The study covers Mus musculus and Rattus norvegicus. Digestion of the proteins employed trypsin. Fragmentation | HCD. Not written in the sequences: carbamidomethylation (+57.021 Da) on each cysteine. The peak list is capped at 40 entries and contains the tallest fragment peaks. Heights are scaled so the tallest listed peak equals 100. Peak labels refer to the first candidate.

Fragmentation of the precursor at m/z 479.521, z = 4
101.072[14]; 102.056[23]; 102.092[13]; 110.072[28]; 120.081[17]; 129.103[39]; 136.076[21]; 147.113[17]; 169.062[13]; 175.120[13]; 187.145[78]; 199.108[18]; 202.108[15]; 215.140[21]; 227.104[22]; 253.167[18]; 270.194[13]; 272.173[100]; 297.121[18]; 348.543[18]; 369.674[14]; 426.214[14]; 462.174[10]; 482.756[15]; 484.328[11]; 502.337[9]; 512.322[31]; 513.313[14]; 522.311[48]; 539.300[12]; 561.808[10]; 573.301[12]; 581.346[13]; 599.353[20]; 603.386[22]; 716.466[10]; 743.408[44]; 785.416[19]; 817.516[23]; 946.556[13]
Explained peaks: y1 (147.113), y4 (502.337), y5 (603.386), y6 (716.466), y7 (817.516), y8 (946.556), y9²⁺ (522.311), y9³⁺ (348.543), b2 (270.194), b4 (512.322), b5 (599.353), b7 (785.416), y1-H2O (129.103), y4-H2O (484.328), b2-NH3 (253.167), b5-H2O (581.346), imm(E) (102.056)
Putative peptide: LRLESEGSPETLTNLKK, near certain
Molecular formula: C82H143N23O29
Monoisotopic mass: 1914.0422 Da
Protein: Very-long-chain (3R)-3-hydroxyacyl-CoA dehydratase (Hacd3, A6J5D7)
Residues: 131-147
Taxon: Rattus norvegicus
Measured neutral mass: 1914.055 Da
Order taken from the database: L1-R2, L3-E4, E6-G7, N14-K16